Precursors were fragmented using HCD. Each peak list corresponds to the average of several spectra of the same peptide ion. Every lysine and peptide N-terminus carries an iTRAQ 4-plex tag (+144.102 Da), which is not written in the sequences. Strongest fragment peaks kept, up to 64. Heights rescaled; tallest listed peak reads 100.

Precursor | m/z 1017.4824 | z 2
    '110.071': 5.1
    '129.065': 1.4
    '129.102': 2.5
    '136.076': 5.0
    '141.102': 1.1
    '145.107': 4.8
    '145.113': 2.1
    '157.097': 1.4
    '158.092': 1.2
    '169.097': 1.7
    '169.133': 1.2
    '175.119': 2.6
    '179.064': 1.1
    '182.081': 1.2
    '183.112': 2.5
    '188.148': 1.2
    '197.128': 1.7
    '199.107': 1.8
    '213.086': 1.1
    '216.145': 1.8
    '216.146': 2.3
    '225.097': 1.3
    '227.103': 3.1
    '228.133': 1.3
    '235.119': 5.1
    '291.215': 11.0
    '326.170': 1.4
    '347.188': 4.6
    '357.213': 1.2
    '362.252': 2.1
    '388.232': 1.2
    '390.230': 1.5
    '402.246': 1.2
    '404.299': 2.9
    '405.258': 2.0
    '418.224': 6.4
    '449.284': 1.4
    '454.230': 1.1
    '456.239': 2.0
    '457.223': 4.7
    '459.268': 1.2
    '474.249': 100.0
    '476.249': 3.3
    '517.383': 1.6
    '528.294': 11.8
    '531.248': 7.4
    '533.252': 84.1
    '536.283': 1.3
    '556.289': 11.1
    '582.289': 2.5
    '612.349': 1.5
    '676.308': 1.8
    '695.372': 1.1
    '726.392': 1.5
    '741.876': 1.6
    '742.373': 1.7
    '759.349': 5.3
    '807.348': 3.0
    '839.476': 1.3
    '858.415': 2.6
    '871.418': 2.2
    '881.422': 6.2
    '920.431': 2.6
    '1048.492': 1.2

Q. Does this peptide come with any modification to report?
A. No, none.

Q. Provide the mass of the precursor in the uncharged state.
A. Taking the proton mass 1.00728 off the m/z and then multiplying by 2 gives 2032.950 Da.

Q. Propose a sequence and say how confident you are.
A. AMADPEVQQIMSDPAMR
Probability: 99%

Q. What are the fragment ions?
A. 474.249 = y4 | 533.252 = b4 | 418.224 = b3 | 759.349 = b6 | 145.107 = tag ion | 457.223 = y4-NH3 | 347.188 = b2 | 227.103 = internal PE | 807.348 = y7 | 858.415 = b7 | 920.431 = y8 | 175.119 = y1 | 582.289 = internal PEVQQ | 216.146 = b1 | 456.239 = y4-H2O | 676.308 = y6 | 199.107 = internal PE-CO | 169.097 = internal PA | 390.230 = a3 | 326.170 = internal PEV | 228.133 = internal VQ | 158.092 = y1-NH3 | 1048.492 = y9 | 141.102 = internal PA-CO | 695.372 = internal PEVQQI | 454.230 = internal PEVQ | 213.086 = internal DP

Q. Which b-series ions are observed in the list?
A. b1, b2, b3, b4, b6 and b7.

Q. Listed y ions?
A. y1, y4, y6, y7, y8 and y9.

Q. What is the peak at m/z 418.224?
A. At m/z 418.224 the ion is b3, which denotes the first 3 residues (AMA), charge 1+.